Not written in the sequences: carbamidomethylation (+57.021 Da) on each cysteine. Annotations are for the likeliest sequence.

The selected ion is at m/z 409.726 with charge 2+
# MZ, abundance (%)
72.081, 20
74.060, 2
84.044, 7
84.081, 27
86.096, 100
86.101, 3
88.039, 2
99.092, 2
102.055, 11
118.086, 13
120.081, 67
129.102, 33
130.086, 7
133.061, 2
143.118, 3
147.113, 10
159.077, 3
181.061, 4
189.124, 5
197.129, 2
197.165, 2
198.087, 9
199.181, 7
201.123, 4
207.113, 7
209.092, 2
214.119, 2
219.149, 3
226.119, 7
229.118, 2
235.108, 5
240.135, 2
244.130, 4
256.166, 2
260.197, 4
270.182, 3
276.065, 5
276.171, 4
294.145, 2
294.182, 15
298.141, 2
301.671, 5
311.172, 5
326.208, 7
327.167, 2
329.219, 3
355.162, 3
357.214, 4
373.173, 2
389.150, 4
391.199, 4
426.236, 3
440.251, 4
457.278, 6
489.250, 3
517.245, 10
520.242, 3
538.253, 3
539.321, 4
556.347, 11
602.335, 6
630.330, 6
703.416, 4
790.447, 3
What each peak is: y(1) = 118.086 | y(2) = 189.124 | b(3) = 357.214 | b(4) = 517.245 | b(5) = 630.330 | a(3) = 329.219 | a(4) = 489.250 | a(5) = 602.335 | internal IDC = 389.150 | imm(V) = 72.081 | imm(K-17) = 84.081 | imm(L/I) = 86.096 | imm(D) = 88.039
Proposed peptide: KIDCIAV (prob. 0.98)
Modified residues: only the fixed ones
Intensity explained: 39%
Precursor neutral mass: 817.437 Da

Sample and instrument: The sample originates from Borreliella burgdorferi. Sample conditions: run type: fraction series; strain: B31-5A4; extract: total proteome, high pH reversed-phase fractionation; fraction: fraction 11.